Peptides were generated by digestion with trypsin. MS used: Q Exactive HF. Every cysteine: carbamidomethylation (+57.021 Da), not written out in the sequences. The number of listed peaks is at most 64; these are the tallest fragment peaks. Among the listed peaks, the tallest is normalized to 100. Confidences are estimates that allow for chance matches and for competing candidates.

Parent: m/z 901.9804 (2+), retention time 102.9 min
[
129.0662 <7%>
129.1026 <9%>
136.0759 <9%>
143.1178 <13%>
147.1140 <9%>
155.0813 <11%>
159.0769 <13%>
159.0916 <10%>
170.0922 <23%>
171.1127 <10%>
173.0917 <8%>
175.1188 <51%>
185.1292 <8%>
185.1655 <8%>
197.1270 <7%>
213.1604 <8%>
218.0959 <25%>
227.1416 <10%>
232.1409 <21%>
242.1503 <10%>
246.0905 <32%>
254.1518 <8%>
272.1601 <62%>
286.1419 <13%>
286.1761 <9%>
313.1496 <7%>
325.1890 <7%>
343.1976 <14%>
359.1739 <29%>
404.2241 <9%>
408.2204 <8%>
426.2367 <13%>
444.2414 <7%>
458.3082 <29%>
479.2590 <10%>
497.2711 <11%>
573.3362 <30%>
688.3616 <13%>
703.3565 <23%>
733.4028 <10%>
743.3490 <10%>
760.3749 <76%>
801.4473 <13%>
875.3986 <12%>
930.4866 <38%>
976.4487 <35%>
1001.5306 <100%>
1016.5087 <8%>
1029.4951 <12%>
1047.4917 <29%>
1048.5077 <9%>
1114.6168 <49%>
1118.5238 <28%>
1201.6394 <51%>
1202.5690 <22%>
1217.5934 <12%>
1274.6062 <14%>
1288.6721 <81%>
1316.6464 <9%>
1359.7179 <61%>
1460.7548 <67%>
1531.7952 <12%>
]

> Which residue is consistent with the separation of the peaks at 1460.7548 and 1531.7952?
The difference is 71.0404, which corresponds to alanine (A), residue mass 71.0371.

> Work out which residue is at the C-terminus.
Arginine (R).

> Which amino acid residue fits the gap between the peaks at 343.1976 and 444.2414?
Taking the difference yields 101.0438, in agreement with threonine (T), residue mass 101.0477.

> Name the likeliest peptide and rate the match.
TGLATASSLAEIDDLLGR - 99%

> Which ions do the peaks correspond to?
143.1178 internal GL-CO
155.0813 internal AT-H2O
159.0769 b2
171.1127 internal GL
173.0917 internal AT
175.1188 y1
185.1292 internal LA
232.1409 y2
242.1503 internal GLA
254.1518 b3-H2O
272.1601 b3
286.1761 internal LAT
325.1890 b4-H2O
343.1976 b4
426.2367 b5-H2O
444.2414 b5
458.3082 y4
497.2711 b6-H2O
573.3362 y5
688.3616 y6
801.4473 y7
930.4866 y8
1001.5306 y9
1114.6168 y10
1201.6394 y11
1288.6721 y12
1359.7179 y13
1460.7548 y14
1531.7952 y15

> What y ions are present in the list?
y1, y2, y4, y5, y6, y7, y8, y9, y10, y11, y12, y13, y14 and y15.

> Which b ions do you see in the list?
b2, b3, b4 and b5.

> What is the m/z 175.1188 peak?
The identity of the m/z 175.1188 peak is y1: the last residue (R), charge 1+.